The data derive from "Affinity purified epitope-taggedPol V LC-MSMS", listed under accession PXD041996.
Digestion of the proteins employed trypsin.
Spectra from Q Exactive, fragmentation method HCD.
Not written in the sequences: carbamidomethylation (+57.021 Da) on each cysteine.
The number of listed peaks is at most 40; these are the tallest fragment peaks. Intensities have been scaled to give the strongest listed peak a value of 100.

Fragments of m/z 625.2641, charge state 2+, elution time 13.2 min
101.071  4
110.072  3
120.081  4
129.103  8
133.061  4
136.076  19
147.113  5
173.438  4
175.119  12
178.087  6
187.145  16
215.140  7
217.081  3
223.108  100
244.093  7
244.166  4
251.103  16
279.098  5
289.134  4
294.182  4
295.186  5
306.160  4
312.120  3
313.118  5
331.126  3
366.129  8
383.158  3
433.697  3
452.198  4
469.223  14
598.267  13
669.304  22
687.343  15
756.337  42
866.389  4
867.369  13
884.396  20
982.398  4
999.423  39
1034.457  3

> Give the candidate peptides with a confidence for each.
* SYDQSAEYMR (prob. 99%)

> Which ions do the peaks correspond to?
101.071 immonium Q, 136.076 immonium Y, 175.119 y1, 223.108 a2, 244.093 int(DQ), 251.103 b2, 279.098 int(YD), 289.134 y2-NH3, 306.160 y2, 313.118 int(DQS-H2O), 331.126 int(DQS), 366.129 b3, 433.697 y7-H2O 2+, 452.198 y3-NH3, 469.223 y3, 598.267 y4, 669.304 y5, 756.337 y6, 866.389 y7-H2O, 867.369 y7-NH3, 884.396 y7, 982.398 y8-NH3, 999.423 y8

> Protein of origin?
Mitochondrial dicarboxylate/tricarboxylate transporter DTC (DTC, Q9C5M0), residues 187 to 196 (shared; other genes: 1).

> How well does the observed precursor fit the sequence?
m/z (calc) = 625.2613; error = +4.4 ppm.

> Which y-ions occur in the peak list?
y1, y2, y3, y4, y5, y6, y7 and y8.